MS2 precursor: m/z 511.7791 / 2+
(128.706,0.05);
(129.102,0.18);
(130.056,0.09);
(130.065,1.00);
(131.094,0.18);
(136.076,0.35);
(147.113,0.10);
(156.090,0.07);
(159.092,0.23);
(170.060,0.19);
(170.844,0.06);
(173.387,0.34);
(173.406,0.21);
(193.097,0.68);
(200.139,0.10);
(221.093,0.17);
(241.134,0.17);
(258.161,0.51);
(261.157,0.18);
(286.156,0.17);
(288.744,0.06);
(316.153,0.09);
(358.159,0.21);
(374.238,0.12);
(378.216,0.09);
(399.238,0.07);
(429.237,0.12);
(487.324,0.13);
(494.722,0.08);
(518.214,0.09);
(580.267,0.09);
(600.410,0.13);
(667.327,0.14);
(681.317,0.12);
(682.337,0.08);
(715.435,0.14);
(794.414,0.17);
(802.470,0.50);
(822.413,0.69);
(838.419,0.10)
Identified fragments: 129.102 y1-H2O | 136.076 immonium Y | 147.113 y1 | 193.097 a2 | 221.093 b2 | 261.157 y2 | 316.153 SDL internal | 374.238 y3 | 429.237 SDLL internal | 487.324 y4 | 600.410 y5 | 715.435 y6 | 802.470 y7
Potential peptides: {"GYSDLLINK": 0.99}
Molecular formula: C46H75N11O15 | Calculated mass: 1021.5444 Da | Matched intensity: 35% | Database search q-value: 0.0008 | Species: Ferrimicrobium acidiphilum | Neutral mass: 1021.544 Da

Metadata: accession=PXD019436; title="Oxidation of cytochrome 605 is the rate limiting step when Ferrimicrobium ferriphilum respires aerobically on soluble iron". The sample is from Ferrimicrobium acidiphilum DSM 19497. The sample: run type: fraction series; strain: DSM 19497; material: cells; fraction: basic reverse phase fraction 08. Digestion of the proteins employed trypsin. Instrument used: Orbitrap Fusion. Fragmentation used: HCD.